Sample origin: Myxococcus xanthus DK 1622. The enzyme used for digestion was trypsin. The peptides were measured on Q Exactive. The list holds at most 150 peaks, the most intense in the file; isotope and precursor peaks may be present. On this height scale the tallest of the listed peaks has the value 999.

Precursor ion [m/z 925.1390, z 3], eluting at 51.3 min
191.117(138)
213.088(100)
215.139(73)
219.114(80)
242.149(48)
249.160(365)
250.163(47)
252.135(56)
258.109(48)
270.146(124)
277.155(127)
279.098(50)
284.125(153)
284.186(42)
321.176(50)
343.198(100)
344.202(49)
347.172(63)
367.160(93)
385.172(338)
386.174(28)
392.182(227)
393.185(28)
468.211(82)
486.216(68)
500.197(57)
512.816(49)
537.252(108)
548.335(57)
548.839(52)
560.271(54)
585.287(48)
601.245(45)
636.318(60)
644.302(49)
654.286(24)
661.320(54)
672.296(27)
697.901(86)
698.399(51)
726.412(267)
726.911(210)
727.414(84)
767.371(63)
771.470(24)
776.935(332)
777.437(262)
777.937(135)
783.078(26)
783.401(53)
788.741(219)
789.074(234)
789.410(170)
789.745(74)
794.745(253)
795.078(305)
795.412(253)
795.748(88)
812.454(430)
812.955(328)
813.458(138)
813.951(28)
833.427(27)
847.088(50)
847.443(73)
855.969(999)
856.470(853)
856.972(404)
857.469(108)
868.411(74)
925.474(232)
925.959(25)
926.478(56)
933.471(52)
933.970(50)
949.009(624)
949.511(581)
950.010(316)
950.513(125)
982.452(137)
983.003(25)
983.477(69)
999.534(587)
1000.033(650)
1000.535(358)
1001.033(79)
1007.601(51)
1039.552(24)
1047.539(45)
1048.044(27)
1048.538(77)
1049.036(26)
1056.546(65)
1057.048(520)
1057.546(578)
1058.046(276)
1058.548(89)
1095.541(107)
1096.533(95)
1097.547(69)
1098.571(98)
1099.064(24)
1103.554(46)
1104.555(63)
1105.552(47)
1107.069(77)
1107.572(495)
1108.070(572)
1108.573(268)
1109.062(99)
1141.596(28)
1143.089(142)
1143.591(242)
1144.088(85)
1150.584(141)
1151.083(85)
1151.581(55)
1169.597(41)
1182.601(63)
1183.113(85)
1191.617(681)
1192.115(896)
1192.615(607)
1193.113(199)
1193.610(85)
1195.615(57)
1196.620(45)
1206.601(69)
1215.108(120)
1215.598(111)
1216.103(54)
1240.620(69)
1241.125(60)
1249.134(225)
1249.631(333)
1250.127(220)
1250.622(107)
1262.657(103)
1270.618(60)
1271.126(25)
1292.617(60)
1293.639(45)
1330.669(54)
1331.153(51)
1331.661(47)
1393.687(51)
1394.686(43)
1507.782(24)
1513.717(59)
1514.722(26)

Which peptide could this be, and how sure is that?
1) IYDPATDTWSATGPMAAPRPLATLTR, probability 99%

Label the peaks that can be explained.
m/z 213.088: internal-DP
m/z 215.139: internal-TL
m/z 249.160: a2+
m/z 250.163: a2+ isotope
m/z 252.135: internal-PAT-H2O
m/z 270.146: internal-PAT
m/z 277.155: b2+
m/z 279.098: internal-YD
m/z 284.125: internal-DPA
m/z 385.172: internal-DPAT
m/z 386.174: internal-DPAT isotope
m/z 392.182: b3+
m/z 393.185: b3+ isotope
m/z 486.216: internal-PATDT
m/z 512.816: y9++
m/z 548.335: y10++
m/z 548.839: y10++ isotope
m/z 560.271: b5+
m/z 661.320: b6+
m/z 672.296: internal-PATDTW
m/z 697.901: y13++
m/z 698.399: y13++ isotope
m/z 726.412: y14++
m/z 726.911: y14++ isotope
m/z 727.414: y14++ 2nd isotope
m/z 771.470: y7+
m/z 776.935: y15++
m/z 777.437: y15++ isotope
m/z 777.937: y15++ 2nd isotope
m/z 794.745: y23+++
m/z 795.078: y23+++ isotope
m/z 795.412: y23+++ 2nd isotope
m/z 795.748: y23+++ 3rd isotope
m/z 812.454: y16++
m/z 812.955: y16++ isotope
m/z 813.458: y16++ 2nd isotope
m/z 855.969: y17++
m/z 856.470: y17++ isotope
m/z 856.972: y17++ 2nd isotope
m/z 857.469: y17++ 3rd isotope
m/z 949.009: y18++
m/z 949.511: y18++ isotope
m/z 950.010: y18++ 2nd isotope
m/z 950.513: y18++ 3rd isotope
m/z 999.534: y19++
m/z 1000.033: y19++ isotope
m/z 1000.535: y19++ 2nd isotope
m/z 1001.033: y19++ 3rd isotope
m/z 1007.601: y9-NH3+
m/z 1048.538: y20-NH3++
m/z 1049.036: y20-NH3++ isotope
m/z 1057.048: y20++
m/z 1057.546: y20++ isotope
m/z 1058.046: y20++ 2nd isotope
m/z 1058.548: y20++ 3rd isotope
m/z 1098.571: y21-H2O++
m/z 1099.064: y21-H2O++ isotope
m/z 1107.572: y21++
m/z 1108.070: y21++ isotope
m/z 1108.573: y21++ 2nd isotope
m/z 1143.089: y22++
m/z 1143.591: y22++ isotope
m/z 1144.088: y22++ 2nd isotope
m/z 1182.601: y23-H2O++
m/z 1183.113: y23-H2O++ isotope
m/z 1191.617: y23++
m/z 1192.115: y23++ isotope
m/z 1192.615: y23++ 2nd isotope
m/z 1193.113: y23++ 3rd isotope
m/z 1240.620: b24-H2O++
m/z 1241.125: b24-H2O++ isotope
m/z 1249.134: y24++
m/z 1249.631: y24++ isotope
m/z 1250.127: y24++ 2nd isotope
m/z 1250.622: y24++ 3rd isotope
m/z 1330.669: y25++
Further peaks fit a co-eluting peptide: AFQESTFVRPVPASYINTMVSESSK, 3+, precursor 925.79. Ions: b2+ 219.114, y3+ 321.176, b3+ 347.172, y5+ 537.252, y6+ 636.318, y8+ 868.411, y9+ 982.452, y10+ 1095.541, b11+ 1262.657, y14+ 1513.717